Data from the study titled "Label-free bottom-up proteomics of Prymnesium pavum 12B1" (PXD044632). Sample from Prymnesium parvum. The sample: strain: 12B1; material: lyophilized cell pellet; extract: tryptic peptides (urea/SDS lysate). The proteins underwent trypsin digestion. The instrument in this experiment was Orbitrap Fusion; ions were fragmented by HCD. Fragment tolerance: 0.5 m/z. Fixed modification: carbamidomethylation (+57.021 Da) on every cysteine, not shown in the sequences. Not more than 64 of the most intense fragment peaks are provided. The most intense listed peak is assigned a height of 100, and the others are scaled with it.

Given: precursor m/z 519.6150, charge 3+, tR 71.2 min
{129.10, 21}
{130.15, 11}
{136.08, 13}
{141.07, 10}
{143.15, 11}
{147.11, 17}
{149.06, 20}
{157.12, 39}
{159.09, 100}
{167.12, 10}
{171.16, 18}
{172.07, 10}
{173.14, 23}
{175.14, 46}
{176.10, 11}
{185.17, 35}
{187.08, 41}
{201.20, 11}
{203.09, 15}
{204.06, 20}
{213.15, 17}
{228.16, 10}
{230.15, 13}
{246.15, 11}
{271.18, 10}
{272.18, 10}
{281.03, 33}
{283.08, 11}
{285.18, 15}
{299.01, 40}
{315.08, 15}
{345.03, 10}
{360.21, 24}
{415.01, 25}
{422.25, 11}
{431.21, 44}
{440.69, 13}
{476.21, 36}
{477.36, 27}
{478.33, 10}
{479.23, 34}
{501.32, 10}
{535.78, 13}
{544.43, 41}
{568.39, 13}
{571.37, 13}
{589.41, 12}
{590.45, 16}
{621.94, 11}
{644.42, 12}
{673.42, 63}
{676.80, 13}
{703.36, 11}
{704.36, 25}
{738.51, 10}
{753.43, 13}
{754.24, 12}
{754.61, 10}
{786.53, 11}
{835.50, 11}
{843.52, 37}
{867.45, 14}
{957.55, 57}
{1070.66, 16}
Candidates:
1. DAQTAINGLELAGKR (confident, 99%)
Monoisotopic mass: 1555.8318 Da | Mass error: -5.5 ppm | Cleavages seen: 12 of 14 | Measured neutral mass: 1555.823 Da | Order not fixed by the main ion series: D1-A2, G13-K14
Peak identities: 175.14 -> y1 +R, 360.21 -> y3 +GK, 431.21 -> y4 +A, 544.43 -> y5 +L, 673.42 -> y6 +E, 786.53 -> y7 +L, 843.52 -> y8 +G, 422.25 -> y8^2, 957.55 -> y9 +N, 479.23 -> y9^2, 1070.66 -> y10 +I, 535.78 -> y10^2, 571.37 -> y11^2 +A, 621.94 -> y12^2 +T, 187.08 -> b2 +DA, 315.08 -> b3 +Q, 157.12 -> y1-18, 285.18 -> y2-18, 590.45 -> b12-18^2, 159.09 -> a2